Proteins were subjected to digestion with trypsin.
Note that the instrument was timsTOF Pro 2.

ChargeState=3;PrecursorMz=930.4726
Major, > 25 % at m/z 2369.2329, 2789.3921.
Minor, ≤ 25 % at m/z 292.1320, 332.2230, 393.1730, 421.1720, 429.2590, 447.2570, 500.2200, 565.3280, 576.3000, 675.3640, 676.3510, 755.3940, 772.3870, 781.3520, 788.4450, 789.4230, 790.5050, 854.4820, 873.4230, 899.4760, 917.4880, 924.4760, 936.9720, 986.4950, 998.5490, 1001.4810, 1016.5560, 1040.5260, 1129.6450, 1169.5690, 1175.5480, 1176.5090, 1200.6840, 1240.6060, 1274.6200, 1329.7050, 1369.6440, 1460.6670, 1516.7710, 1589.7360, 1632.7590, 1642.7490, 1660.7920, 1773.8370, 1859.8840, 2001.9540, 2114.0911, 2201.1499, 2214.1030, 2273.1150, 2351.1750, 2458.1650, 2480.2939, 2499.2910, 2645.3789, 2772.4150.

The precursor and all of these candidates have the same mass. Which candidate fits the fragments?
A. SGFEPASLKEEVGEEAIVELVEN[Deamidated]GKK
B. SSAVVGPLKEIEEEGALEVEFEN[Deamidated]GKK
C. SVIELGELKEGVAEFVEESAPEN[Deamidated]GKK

Candidate A: SGFEPASLKEEVGEEAIVELVEN[Deamidated]GKK. Compare the matched b and y ions: 28 for A, 5 for B and 5 for C.

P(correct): 90%
Peaks accounted for: p (2789.3921), y22 (2369.2329), y9 (1016.5560), b16 (1660.7920), b9 (917.4880), y7 (788.4450), b15 (1589.7360), b17 (1773.8370), y6 (675.3640), b4 (421.1720), y10 (1129.6450), y11 (1200.6840), y19 (2114.0911), b14 (1460.6670), y4 (447.2570), b18++ (936.9720), y5 (576.3000), y20 (2201.1499), b19 (2001.9540), y24 (2645.3789), b21 (2214.1030), b19++ (1001.4810), b16-H2O (1642.7490), y3 (332.2230), p-H2O+++ (924.4760), b9-H2O (899.4760), a4 (393.1730), b3 (292.1320), a16 (1632.7590), y10++ (565.3280), b23 (2458.1650), y23-H2O (2480.2939), b5-H2O (500.2200), b11 (1175.5480), y12 (1329.7050), y9-H2O (998.5490), b12 (1274.6200)